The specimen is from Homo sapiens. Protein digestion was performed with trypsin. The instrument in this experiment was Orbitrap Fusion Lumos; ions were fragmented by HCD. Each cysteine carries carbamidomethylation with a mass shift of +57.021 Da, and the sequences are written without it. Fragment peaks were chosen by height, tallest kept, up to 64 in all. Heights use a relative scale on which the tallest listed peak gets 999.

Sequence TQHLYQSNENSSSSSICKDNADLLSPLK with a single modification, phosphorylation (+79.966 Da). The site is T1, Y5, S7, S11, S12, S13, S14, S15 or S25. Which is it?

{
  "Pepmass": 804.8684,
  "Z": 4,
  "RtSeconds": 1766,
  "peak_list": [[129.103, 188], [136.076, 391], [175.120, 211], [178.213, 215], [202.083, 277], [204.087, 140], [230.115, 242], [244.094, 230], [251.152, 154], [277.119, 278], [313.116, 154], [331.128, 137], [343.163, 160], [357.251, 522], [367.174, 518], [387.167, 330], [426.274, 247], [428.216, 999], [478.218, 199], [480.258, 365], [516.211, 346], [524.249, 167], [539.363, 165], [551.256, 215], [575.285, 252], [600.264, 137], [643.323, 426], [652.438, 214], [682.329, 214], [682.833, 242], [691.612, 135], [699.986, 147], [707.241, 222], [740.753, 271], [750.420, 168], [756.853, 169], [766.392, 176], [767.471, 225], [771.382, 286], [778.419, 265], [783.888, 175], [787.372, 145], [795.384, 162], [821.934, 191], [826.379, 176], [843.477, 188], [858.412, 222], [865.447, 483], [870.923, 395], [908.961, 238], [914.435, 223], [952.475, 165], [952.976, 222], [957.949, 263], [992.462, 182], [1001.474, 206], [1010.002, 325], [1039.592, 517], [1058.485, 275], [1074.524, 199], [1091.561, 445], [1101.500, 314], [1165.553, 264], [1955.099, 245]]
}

With the modification on S25 there is a fit to y6 at 750.420, y13 2+ at 783.888 and y10 at 1165.553; with it on S15 there is not. It is S25, and not S14, that fits y6 at 750.420, y13 2+ at 783.888 and y10 at 1165.553. The signal assigned to y13 2+ at 783.888, y15 2+ at 870.923 and y10 at 1165.553 is compatible with S25 and not with S13. The modified site is S25, giving TQHLYQSNENSSSSSICKDNADLLS[Phospho]PLK.

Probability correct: 0.99
Fragment assignments: 129.103 = y1-H2O, 136.076 = immonium Y, 202.083 = int SN, 230.115 = b2, 244.094 = int NE, 251.152 = int HL, 313.116 = int SNE-H2O, 331.128 = int SNE, 357.251 = y3, 367.174 = b3, 426.274 = y4-H3PO4, 478.218 = b8-NH3 2+, 480.258 = b4, 524.249 = y4, 539.363 = y5-H3PO4, 551.256 = b9 2+, 643.323 = b5, 652.438 = y6-H3PO4, 750.420 = y6, 767.471 = y7-H3PO4, 771.382 = b6, 778.419 = y14-H3PO4 2+, 783.888 = y13 2+, 821.934 = y15-H3PO4 2+, 858.412 = b7, 865.447 = y7, 870.923 = y15 2+, 908.961 = y17-H3PO4 2+, 914.435 = y16 2+, 952.475 = y18-H3PO4 2+, 952.976 = y18-H3PO4 2+ iso1, 957.949 = y17 2+, 992.462 = y18-H2O 2+, 1001.474 = y18 2+, 1058.485 = y19 2+, 1101.500 = b9, 1165.553 = y10